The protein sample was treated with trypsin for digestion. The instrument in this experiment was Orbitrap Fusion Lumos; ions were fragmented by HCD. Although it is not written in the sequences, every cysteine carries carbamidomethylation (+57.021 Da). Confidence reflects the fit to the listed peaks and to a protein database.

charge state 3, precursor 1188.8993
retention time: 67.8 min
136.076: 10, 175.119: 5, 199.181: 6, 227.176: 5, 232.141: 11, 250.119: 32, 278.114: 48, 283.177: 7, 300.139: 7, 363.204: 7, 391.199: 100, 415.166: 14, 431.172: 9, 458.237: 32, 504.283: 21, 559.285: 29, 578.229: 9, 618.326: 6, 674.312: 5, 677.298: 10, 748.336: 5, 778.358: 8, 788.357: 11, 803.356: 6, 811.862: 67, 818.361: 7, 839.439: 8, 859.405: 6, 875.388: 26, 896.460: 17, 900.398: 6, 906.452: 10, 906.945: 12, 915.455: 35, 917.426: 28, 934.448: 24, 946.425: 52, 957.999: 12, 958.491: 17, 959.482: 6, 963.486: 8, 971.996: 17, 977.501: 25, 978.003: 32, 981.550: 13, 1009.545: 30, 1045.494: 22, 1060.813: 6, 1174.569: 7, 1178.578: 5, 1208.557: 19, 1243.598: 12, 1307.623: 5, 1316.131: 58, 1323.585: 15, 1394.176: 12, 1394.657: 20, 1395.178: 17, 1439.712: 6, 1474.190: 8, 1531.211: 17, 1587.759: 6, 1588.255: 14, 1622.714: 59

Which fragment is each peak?
175.119: y1, 232.141: y2, 458.237: y4, 559.285: y5, 674.312: y6, 788.357: y7, 875.388: y8, 946.425: y9, 1045.494: y10, 1208.557: y11, 1323.585: y12, 1622.714: y15, 811.862: y15^2, 1174.569: y22^2, 1316.131: y25^2, 1394.176: y27^2, 1474.190: y28^2, 1531.211: y29^2, 1587.759: y30^2, 278.114: b2, 391.199: b3, 504.283: b4, 618.326: b5, 778.358: b6, 934.448: b8, 915.455: b17^2, 971.996: b18^2, 803.356: y15-NH3^2, 859.405: y16-H2O^2, 1307.623: y25-NH3^2, 917.426: b8-NH3, 906.452: b17-H2O^2, 906.945: b17-NH3^2, 963.486: b18-NH3^2, 250.119: a2, 363.204: a3, 199.181: LI-CO internal, 227.176: LI internal, 300.139: PMA internal, 415.166: PMAD internal, 431.172: NCGV internal, 578.229: PMADY internal, 677.298: PMADYV internal, 136.076: immonium Y, 1588.255: y30^2+i

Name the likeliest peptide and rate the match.
NYLINCGVPADRLSAQGIPMADYVASNDTPEGR
Reliability: 99%

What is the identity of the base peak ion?
The peak at m/z 391.199 is assigned to b3, which represents the first 3 residues (NYL), charge 1+.

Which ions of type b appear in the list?
b2, b3, b4, b5, b6, b8, b17 and b18.

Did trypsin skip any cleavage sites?
Missed sites: 1, after R12.

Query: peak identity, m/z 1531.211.
The m/z 1531.211 peak is y29^2, meaning the last 29 residues (NCGVPADRLSAQGIPMADYVASNDTPEGR), charge 2+.